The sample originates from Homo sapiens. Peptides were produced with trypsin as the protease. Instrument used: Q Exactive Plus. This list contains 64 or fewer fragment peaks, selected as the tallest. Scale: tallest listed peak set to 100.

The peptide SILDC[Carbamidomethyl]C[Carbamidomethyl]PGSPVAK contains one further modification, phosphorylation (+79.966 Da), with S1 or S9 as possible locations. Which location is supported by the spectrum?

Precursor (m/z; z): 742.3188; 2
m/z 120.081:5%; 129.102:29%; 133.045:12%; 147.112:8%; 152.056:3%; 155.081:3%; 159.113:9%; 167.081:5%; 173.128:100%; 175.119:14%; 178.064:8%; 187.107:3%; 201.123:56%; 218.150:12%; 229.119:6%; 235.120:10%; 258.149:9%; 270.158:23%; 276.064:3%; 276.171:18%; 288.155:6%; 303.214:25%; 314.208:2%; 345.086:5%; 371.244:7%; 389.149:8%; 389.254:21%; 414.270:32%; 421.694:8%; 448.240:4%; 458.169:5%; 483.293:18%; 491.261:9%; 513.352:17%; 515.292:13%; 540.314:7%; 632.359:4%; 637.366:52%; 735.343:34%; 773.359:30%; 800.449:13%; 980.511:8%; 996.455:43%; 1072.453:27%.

b3 at 314.208 and y7 at 735.343 can be explained by S9 but not by S1. Assigned site S9: SILDC[Carbamidomethyl]C[Carbamidomethyl]PGS[Phospho]PVAK.

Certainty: 99%
Assigned peaks: 147.112 y1; 218.150 y2; 414.270 y4; 735.343 y7; 201.123 b2; 314.208 b3; 129.102 y1-H2O; 483.293 y5-H3PO4; 540.314 y6-H3PO4; 637.366 y7-H3PO4; 1072.453 y10-H3PO4; 173.128 a2; 155.081 internal PG; 229.119 internal LD; 276.064 internal DC[Carbamidomethyl]; 389.149 internal LDC[Carbamidomethyl]